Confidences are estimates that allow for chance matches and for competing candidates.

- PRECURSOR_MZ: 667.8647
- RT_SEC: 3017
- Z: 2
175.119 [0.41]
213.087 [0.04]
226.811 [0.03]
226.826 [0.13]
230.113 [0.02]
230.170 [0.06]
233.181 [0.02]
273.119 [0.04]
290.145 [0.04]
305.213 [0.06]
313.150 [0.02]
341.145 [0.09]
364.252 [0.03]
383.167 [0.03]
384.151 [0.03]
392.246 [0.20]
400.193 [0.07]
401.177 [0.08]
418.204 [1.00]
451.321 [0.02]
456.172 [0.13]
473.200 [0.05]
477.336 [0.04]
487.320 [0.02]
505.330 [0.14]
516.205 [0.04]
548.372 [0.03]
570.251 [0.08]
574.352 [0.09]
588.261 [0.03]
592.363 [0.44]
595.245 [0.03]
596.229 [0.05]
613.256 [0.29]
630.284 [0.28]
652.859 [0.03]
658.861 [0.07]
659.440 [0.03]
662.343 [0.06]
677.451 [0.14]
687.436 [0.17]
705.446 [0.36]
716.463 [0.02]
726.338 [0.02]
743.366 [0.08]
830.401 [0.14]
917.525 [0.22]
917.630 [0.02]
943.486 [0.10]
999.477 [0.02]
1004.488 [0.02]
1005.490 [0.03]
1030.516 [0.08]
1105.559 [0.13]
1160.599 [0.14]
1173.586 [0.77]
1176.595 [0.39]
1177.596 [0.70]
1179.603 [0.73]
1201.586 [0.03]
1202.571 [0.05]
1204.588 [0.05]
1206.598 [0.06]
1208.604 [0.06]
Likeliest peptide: (tmtpro)-SISIPDQDR (99%)
Molecular formula: C50[13C]7H96N14[15N]2O20
Calculated mass: 1333.7162 Da
Error: -1.0 ppm
Intensity explained: 54%
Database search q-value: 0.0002
Stretches of unproven order: P5-D6
Explained peaks:
- 175.119: y(1)
- 213.087: internal PD
- 273.119: y(2)-NH3
- 290.145: y(2)
- 305.213: intact tag
- 341.145: internal PDQ
- 364.252: a(1)
- 392.246: b(1)
- 400.193: y(3)-H2O
- 401.177: y(3)-NH3
- 418.204: y(3)
- 456.172: internal PDQD
- 477.336: a(2)
- 487.320: b(2)-H2O
- 505.330: b(2)
- 516.205: y(4)-NH3
- 574.352: b(3)-H2O
- 592.363: b(3)
- 613.256: y(5)-NH3
- 630.284: y(5)
- 658.861: prec-H2O++
- 677.451: a(4)
- 687.436: b(4)-H2O
- 705.446: b(4)
- 726.338: y(6)-NH3
- 743.366: y(6)
- 830.401: y(7)
- 917.525: b(6)
- 943.486: y(8)

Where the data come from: Protease used: trypsin. Note that the instrument was Orbitrap Fusion Lumos.